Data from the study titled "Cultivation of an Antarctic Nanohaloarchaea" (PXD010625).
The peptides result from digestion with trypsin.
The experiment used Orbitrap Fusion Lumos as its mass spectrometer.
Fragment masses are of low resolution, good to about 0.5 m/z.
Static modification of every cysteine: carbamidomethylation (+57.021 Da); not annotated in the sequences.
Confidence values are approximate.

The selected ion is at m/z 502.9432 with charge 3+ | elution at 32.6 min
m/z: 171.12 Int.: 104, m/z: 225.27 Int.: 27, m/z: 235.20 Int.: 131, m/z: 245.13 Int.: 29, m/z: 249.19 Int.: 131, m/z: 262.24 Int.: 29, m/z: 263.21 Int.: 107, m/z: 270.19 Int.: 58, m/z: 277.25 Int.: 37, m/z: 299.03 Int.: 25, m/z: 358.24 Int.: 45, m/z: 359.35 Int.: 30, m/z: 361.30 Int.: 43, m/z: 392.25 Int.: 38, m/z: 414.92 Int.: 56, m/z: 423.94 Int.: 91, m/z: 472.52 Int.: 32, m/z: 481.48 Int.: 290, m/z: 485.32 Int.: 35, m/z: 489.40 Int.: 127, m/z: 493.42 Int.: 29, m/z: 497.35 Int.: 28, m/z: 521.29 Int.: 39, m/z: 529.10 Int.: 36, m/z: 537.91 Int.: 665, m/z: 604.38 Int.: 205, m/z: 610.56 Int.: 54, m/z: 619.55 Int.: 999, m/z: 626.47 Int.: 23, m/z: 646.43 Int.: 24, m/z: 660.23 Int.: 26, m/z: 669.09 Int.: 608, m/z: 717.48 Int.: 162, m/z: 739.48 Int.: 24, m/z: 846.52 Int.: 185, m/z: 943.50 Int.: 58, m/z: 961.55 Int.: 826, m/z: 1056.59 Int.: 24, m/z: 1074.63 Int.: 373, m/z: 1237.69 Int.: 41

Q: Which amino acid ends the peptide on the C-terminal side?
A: R (arginine).

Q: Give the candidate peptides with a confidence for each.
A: GIVYIDEIDKVSR 99%

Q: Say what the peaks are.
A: {"262.24": "y(2)", "361.30": "y(3)", "489.40": "y(4)", "604.38": "y(5)", "717.48": "y(6)", "846.52": "y(7)", "423.94": "y(7)(2+)", "961.55": "y(8)", "481.48": "y(8)(2+)", "1074.63": "y(9)", "537.91": "y(9)(2+)", "1237.69": "y(10)", "619.55": "y(10)(2+)", "669.09": "y(11)(2+)", "171.12": "b(2)", "270.19": "b(3)", "414.92": "y(7)-18(2+)", "943.50": "y(8)-18", "1056.59": "y(9)-18"}

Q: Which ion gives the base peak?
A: The signal at m/z 619.55 is annotated y(10)(2+): the last 10 residues (YIDEIDKVSR), charge 2+.